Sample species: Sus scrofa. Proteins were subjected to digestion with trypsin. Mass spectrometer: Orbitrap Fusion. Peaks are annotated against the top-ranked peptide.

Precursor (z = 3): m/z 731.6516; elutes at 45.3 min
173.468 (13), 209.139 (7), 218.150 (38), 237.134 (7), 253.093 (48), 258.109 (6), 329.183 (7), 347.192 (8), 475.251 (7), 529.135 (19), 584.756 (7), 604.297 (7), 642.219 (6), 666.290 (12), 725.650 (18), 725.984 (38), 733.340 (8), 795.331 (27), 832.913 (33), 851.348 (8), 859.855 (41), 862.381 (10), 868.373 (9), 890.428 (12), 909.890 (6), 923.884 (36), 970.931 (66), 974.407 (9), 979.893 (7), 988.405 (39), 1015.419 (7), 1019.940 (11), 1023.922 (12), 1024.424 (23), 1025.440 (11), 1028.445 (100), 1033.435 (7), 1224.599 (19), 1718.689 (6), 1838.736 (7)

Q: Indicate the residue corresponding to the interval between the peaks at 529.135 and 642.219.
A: Taking the difference yields 113.084, in agreement with leucine or isoleucine (L/I), residue mass 113.084.

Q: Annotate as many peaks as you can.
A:
* 218.150 = y2
* 253.093 = b2
* 258.109 = internal EQ
* 329.183 = y3-H2O
* 347.192 = y3
* 475.251 = y4
* 529.135 = b4
* 584.756 = b9^2+
* 604.297 = y5
* 642.219 = b5
* 666.290 = b10^2+
* 725.650 = precursor-H2O^3+
* 725.984 = precursor-NH3^3+
* 733.340 = y6
* 795.331 = b12^2+
* 832.913 = y13^2+
* 851.348 = b13-NH3^2+
* 859.855 = b13^2+
* 862.381 = y7
* 890.428 = y14^2+
* 923.884 = b14^2+
* 970.931 = y15^2+
* 979.893 = b15-NH3^2+
* 988.405 = b15^2+
* 1019.940 = y16-NH3^2+
* 1023.922 = b16^2+
* 1024.424 = b16^2+ isotope
* 1025.440 = y8
* 1028.445 = y16^2+
* 1718.689 = b13

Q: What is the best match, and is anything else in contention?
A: HDC(cm)DLLREQYEEEQEAK (99%)

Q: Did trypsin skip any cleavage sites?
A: 1 left uncut: after R7.